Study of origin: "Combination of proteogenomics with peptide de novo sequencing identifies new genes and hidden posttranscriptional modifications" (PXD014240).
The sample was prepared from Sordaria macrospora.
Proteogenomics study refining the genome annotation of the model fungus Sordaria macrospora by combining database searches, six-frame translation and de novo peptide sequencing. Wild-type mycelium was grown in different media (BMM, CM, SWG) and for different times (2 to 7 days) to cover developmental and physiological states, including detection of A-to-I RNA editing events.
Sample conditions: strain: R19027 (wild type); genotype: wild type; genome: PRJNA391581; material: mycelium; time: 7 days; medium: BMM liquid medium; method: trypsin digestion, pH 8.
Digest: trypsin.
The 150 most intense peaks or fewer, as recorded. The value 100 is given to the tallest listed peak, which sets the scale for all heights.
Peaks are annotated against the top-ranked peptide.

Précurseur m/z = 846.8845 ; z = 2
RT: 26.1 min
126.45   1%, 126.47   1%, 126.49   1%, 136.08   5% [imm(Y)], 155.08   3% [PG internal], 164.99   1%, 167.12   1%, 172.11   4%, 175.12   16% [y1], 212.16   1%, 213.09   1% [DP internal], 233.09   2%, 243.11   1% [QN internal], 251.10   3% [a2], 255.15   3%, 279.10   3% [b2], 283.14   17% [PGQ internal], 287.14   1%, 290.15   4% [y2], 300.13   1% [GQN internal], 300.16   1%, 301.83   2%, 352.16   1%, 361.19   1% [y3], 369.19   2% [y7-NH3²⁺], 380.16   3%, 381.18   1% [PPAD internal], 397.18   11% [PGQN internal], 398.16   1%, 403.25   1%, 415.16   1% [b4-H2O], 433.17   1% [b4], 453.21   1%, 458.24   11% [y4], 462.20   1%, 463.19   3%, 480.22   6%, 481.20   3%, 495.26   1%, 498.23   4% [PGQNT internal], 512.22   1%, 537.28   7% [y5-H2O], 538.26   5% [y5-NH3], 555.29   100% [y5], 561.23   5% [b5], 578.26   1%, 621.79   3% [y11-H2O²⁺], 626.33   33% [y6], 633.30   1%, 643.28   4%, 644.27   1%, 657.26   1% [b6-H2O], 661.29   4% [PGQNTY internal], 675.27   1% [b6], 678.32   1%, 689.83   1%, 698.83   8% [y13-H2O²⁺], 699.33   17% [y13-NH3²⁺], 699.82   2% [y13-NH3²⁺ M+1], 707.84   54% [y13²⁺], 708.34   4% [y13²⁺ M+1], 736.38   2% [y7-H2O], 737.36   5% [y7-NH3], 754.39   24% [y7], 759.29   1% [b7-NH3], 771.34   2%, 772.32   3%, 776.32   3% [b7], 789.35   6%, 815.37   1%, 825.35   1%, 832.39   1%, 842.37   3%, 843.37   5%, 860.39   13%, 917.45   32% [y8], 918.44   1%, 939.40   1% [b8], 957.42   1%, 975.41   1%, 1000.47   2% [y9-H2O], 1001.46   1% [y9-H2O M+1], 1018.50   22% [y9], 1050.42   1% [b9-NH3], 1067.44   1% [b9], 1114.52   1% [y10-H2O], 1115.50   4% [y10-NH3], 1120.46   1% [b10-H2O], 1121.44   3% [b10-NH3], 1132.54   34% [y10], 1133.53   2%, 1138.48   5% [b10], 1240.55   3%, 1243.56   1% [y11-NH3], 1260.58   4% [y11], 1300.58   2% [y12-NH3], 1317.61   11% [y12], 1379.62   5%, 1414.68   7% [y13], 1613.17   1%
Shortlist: {"YDPGQNTYQAPPADR": "99%"}
Modifications: none; Chemical formula: C73H105N21O26; Monoisotopic mass: 1691.7540 Da; Precursor mass error: +0.3 ppm; Backbone bonds with an ion: 13 of 14; Precursor neutral mass: 1691.754 Da; Cleavage: one end was not made by the enzyme